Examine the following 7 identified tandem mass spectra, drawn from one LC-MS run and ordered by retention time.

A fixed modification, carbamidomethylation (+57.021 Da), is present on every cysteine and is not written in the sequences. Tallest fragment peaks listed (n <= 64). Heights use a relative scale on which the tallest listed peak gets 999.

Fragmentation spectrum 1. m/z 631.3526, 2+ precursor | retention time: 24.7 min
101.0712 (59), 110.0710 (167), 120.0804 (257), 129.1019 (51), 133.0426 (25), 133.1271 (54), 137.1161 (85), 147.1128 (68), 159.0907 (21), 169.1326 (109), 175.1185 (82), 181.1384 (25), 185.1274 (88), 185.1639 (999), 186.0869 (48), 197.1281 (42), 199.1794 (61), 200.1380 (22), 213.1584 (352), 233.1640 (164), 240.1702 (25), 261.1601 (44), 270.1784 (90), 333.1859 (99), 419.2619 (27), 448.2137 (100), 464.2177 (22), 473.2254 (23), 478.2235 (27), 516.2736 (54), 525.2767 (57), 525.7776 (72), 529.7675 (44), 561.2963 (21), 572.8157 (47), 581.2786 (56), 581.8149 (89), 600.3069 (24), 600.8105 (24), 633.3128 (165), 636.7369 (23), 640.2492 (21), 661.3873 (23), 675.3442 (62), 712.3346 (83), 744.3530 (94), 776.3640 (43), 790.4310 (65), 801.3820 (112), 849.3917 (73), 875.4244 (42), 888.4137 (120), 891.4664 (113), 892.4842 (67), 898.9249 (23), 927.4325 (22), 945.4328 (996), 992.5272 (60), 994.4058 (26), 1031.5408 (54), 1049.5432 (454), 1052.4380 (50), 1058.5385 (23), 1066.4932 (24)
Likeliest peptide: VLGTTEEISGKK 99%
Molecular formula: C54H96N14O20; Share of listed intensity explained: 41%; Order not shown by the fragments: E7-I8, S9-K11
Ion assignments: 185.1639: a2 | 1049.5432: y10 | 213.1584: b2 | 891.4664: y8 | 270.1784: b3 | 581.8149: y11^2 | 525.7776: y10^2 13C | 147.1128: y1 | 790.4310: y7 | 992.5272: y9 | 525.2767: y10^2 | 1031.5408: y10-18 | 516.2736: y10-18^2 | 129.1019: y1-18 | 572.8157: y11-18^2 | 419.2619: y4 | 661.3873: y6 | 473.2254: int(TEEI)

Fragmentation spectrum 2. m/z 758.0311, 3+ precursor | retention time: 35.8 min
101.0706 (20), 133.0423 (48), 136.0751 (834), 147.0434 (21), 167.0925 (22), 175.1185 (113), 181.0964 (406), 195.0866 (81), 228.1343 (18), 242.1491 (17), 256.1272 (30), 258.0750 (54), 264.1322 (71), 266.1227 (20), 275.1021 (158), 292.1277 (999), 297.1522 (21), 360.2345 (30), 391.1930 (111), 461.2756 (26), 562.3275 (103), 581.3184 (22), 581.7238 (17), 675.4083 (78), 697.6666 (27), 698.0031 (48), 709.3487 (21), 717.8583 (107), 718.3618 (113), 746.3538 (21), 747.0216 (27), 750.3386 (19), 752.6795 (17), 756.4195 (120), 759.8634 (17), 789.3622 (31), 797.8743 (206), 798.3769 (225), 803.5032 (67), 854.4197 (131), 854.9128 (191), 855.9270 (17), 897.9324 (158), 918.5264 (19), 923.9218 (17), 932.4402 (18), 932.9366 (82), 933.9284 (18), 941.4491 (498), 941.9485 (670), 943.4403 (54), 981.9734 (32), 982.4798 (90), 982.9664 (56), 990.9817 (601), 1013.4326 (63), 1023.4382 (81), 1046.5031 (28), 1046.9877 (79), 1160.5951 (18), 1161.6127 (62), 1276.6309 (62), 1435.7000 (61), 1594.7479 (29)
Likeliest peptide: YQVSSLCGTDNEDKITTGKR 99%
Molecular formula: C93H154N28O36S; Share of listed intensity explained: 78%; Order not shown by the fragments: Y1-Q2, G8-T9, N11-E12, G18-K19
Ion assignments: 292.1277: b2 | 136.0751: immonium Y | 941.9485: y17^2 13C | 990.9817: y18^2 | 941.4491: y17^2 | 798.3769: y14^2 13C | 797.8743: y14^2 | 275.1021: b2-17 | 897.9324: y16^2 | 854.4197: y15^2 | 718.3618: y13^2 13C | 175.1185: y1 | 391.1930: b3 | 717.8583: y13^2 | 562.3275: y5 | 982.4798: y18-17^2 | 932.9366: y17-17^2 | 675.4083: y6 | 264.1322: a2 | 803.5032: y7 | 1276.6309: y11 | 1161.6127: y10 | 133.0423: immonium C(cam) | 981.9734: y18-18^2 | 789.3622: y14-17^2 | 360.2345: y3 | 1594.7479: y14 | 1046.5031: y19-17^2 | 461.2756: y4 | 581.3184: y10^2 | 709.3487: y13-17^2 | 101.0706: immonium Q | 918.5264: y8 | 228.1343: int(QV) | 932.4402: y17-18^2

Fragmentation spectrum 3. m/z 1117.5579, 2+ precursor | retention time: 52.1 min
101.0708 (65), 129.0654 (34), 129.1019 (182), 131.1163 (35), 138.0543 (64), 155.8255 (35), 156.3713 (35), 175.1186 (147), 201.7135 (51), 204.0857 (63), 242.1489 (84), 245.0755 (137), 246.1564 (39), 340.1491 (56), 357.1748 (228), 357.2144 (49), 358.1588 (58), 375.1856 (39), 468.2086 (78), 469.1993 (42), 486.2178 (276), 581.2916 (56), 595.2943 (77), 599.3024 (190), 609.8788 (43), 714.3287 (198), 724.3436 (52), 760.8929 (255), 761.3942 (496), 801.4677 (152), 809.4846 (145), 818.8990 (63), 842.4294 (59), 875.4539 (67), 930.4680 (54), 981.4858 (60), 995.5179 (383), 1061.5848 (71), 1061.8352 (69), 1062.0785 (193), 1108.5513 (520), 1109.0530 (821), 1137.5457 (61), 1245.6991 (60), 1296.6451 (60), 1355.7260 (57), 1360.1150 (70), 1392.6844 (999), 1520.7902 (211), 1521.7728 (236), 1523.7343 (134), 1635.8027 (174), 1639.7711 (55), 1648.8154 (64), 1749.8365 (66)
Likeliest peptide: EDLQLDKPASGVKEEWYAR 99%
Molecular formula: C99H152N26O33; Share of listed intensity explained: 67%; Order not shown by the fragments: E1-D2, P8-V12, K13-E14, W16-Y17
Ion assignments: 1392.6844: y12 | 1109.0530: p-17^2 | 1108.5513: p-18^2 | 995.5179: y17^2 | 486.2178: b4 | 760.8929: y13^2 | 357.1748: int(DLQ) | 1520.7902: y13 | 714.3287: b6 | 599.3024: b5 | 1635.8027: y14 | 175.1186: y1 | 245.0755: b2 | 242.1489: int(LQ) | 468.2086: b4-18 | 595.2943: y4 | 101.0708: immonium Q | 1137.5457: b11-17 | 981.4858: y7 | 842.4294: b7 | 358.1588: b3 | 581.2916: b5-18 | 340.1491: b3-18 | 930.4680: y16-17^2 | 724.3436: y5 | 357.2144: int(LDK) | 469.1993: b4-17 | 246.1564: y2

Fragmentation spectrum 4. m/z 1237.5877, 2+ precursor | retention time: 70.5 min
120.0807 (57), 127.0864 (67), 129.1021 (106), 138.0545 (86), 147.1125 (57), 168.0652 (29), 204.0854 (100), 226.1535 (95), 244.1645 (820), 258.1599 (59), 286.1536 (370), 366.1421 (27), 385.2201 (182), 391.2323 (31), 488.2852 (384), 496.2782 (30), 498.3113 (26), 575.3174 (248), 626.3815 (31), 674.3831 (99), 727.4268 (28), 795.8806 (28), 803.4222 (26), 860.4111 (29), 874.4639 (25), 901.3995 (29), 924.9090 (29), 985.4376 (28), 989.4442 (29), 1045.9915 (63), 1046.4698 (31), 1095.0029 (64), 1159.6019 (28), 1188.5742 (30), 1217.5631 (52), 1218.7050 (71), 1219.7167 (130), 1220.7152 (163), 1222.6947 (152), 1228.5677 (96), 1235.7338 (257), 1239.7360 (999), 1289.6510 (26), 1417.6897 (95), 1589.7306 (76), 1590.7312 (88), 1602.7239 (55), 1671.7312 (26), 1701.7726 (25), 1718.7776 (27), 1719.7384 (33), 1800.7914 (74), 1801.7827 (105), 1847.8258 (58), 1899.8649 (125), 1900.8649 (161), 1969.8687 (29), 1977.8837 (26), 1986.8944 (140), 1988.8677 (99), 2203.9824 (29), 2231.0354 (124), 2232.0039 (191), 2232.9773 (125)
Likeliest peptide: VWVLEEEGDEEREAEVSPFPK 99%
Molecular formula: C110H164N26O39; Share of listed intensity explained: 56%; Order not shown by the fragments: V1-W2, G8-D9, R12-E13
Ion assignments: 244.1645: y2 | 488.2852: y4 | 286.1536: b2 | 575.3174: y5 | 385.2201: b3 | 1900.8649: b16 13C | 1986.8944: b17 | 1899.8649: b16 | 2231.0354: b19 | 129.1021: y1-18 | 1801.7827: b15 13C | 674.3831: y6 | 1228.5677: p-18^2 | 1417.6897: y12 | 226.1535: y2-18 | 1590.7312: y14 13C | 1589.7306: y14 | 1800.7914: b15 | 1095.0029: y19^2 | 258.1599: a2 | 1847.8258: y16 | 120.0807: immonium F | 147.1125: y1 | 391.2323: y3 | 1969.8687: b17-17 | 1159.6019: y10 | 985.4376: b17-17^2 | 1718.7776: y15 | 498.3113: b4 | 1671.7312: b14 | 803.4222: y7 | 1701.7726: y15-17 | 874.4639: y8

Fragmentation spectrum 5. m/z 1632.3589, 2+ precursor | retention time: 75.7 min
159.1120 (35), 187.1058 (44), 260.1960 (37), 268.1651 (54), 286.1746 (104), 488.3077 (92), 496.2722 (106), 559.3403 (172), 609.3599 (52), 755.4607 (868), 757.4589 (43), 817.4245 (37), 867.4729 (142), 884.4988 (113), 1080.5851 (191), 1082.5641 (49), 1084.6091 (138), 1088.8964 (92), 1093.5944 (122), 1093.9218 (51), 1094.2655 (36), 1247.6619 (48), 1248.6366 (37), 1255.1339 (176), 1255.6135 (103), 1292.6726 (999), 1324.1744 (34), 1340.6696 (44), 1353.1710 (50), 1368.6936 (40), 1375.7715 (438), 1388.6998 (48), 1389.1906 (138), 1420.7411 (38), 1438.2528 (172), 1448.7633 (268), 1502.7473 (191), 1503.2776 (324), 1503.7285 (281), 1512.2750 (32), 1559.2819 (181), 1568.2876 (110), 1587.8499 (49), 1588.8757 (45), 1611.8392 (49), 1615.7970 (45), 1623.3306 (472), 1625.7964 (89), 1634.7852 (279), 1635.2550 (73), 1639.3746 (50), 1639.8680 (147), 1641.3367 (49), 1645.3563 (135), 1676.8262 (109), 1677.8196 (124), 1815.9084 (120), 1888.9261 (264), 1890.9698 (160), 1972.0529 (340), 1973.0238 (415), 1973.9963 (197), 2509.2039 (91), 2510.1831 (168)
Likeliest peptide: SVVLMSHLGRPDGVPMPDKYSLEPVAVELK 99%
Molecular formula: C146H239N37O43S2; Share of listed intensity explained: 66%; Order not shown by the fragments: L4-S6, H7-L8, G9-R10, P11-D12, G13-V14, P15-M16, P17-D18, S21-L22, P24-V25
Ion assignments: 1292.6726: b12 | 755.4607: y7 | 1623.3306: p-18^2 | 1375.7715: y12 | 1972.0529: y18 | 1448.7633: b14 | 1888.9261: b18 | 1502.7473: b28^2 | 1080.5851: b10 | 1559.2819: b29^2 | 1255.1339: b23^2 | 559.3403: y5 | 1438.2528: b27^2 | 867.4729: b8 | 1084.6091: y10 | 1389.1906: b26^2 13C | 1677.8196: b16 13C | 1815.9084: y16 | 884.4988: y8 | 1676.8262: b16 | 496.2722: int(PVAVE) | 286.1746: b3 | 488.3077: y4 | 2509.2039: b23 | 268.1651: b3-18 | 609.3599: int(PVAVEL) | 1353.1710: b25^2 | 1587.8499: y14 | 1247.6619: y11 | 1388.6998: b26^2 | 1588.8757: y29^2 | 187.1058: b2 | 260.1960: y2 | 159.1120: a2 | 1324.1744: y24^2

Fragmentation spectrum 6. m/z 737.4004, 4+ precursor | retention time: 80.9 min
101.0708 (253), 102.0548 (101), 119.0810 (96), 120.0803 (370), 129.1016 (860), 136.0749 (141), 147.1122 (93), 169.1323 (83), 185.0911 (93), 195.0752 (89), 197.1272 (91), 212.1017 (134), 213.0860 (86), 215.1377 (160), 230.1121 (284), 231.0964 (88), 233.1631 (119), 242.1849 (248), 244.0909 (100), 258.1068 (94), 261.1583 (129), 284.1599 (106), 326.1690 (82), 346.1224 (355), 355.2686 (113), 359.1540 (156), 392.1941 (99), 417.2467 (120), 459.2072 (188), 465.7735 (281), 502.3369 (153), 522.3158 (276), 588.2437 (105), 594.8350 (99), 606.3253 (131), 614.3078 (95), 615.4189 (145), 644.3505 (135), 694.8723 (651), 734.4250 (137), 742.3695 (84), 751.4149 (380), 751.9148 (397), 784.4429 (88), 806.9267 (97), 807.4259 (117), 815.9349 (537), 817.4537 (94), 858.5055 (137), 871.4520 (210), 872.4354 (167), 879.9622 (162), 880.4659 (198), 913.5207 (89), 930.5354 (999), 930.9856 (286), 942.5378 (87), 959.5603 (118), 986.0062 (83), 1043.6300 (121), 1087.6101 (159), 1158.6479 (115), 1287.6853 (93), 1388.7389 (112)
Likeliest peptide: LKLFLNETQTQEITEDIPVKTLNMK 99%
Molecular formula: C131H220N32O42S; Share of listed intensity explained: 87%; Order not shown by the fragments: L1-K2, N6-E7, T21-L22, N23-M24
Ion assignments: 930.5354: y8 | 129.1016: y1-18 | 694.8723: y12^2 | 815.9349: y14^2 | 751.9148: y13^2 13C | 751.4149: y13^2 | 120.0803: immonium F | 346.1224: int(TED) | 230.1121: int(TQ) | 465.7735: y8^2 | 522.3158: y9^2 | 101.0708: immonium Q | 242.1849: b2 | 871.4520: y15-17^2 | 880.4659: y15^2 13C | 459.2072: int(ITED) | 879.9622: y15^2 | 215.1377: int(IT) | 1087.6101: b9 | 359.1540: int(ETQ) | 502.3369: b4 | 615.4189: b5 | 858.5055: b7 | 734.4250: y6 | 644.3505: y11^2 | 212.1017: int(TQ-18) | 606.3253: y5 | 261.1583: int(LF) | 1043.6300: y9 | 417.2467: y7^2 | 233.1631: int(LF-28) | 959.5603: b8 | 807.4259: y14-17^2 | 1158.6479: y10 | 355.2686: b3 | 1388.7389: y12 | 102.0548: immonium E | 244.0909: int(NE) | 594.8350: b10^2 | 392.1941: y3 | 806.9267: y14-18^2 | 258.1068: int(QE) | 147.1122: y1 | 1287.6853: y11 | 197.1272: int(PV) | 913.5207: y8-17 | 231.0964: int(ET) | 213.0860: int(ET-18) | 169.1323: b3-18^2 | 986.0062: y17-17^2 | 326.1690: int(DIP)

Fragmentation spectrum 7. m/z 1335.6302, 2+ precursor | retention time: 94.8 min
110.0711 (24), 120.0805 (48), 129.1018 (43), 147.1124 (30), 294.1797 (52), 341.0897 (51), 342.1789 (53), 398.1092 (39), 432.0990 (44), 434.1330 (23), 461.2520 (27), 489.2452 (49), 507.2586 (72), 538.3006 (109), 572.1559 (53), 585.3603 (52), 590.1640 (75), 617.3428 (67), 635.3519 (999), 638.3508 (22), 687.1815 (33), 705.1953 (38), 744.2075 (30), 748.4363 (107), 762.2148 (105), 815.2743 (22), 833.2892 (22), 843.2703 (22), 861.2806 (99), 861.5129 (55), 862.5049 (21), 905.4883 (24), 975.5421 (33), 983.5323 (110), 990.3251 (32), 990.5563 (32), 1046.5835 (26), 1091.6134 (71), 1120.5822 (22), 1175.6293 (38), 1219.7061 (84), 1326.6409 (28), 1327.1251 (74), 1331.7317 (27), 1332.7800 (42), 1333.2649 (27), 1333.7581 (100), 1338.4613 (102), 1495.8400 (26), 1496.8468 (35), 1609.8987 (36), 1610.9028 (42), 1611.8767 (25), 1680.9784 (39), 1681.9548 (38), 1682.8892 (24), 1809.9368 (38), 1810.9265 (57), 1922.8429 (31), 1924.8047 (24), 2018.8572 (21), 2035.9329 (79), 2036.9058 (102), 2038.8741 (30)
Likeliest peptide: (pyro)-QCCGTDGVEANYIKTEILPPFFK 99%
Molecular formula: C120H180N28O37S2; Share of listed intensity explained: 72%; Order not shown by the fragments: Q1-C3, G4-T5, P20-F21
Ion assignments: 635.3519: y5 | 983.5323: y17^2 | 538.3006: y4 | 748.4363: y6 | 762.2148: b7 | 1338.4613: b12 | 861.2806: b8 | 1219.7061: y10 | 590.1640: b5 | 1327.1251: p-17^2 | 1091.6134: y9 | 861.5129: y7 | 572.1559: b5-18 | 342.1789: int(PPF) | 294.1797: y2 | 489.2452: int(PPFF) | 120.0805: immonium F | 432.0990: b3 | 129.1018: y1-18 | 1332.7800: y11 | 1610.9028: y13 13C | 705.1953: b6 | 1609.8987: y13 | 1496.8468: y12 13C | 687.1815: b6-18 | 990.3251: b9 | 990.5563: y8 | 1922.8429: b17 | 744.2075: b7-18 | 147.1124: y1 | 1326.6409: p-18^2 | 1495.8400: y12 | 905.4883: y15^2 | 434.1330: int(CGTD) | 833.2892: a8 | 843.2703: b8-18 | 2018.8572: b18-17

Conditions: Biological source: Homo sapiens. Conditions of this sample: extract: whole proteome; method: triplex SILAC (light/medium/heavy), basic reversed-phase fractionation, Q Exactive; silac mix: light lenalidomide 1 uM, medium lenalidomide 10 uM, heavy DMSO; fraction: 20. Peptides were produced with trypsin as the protease. Frag. method: HCD.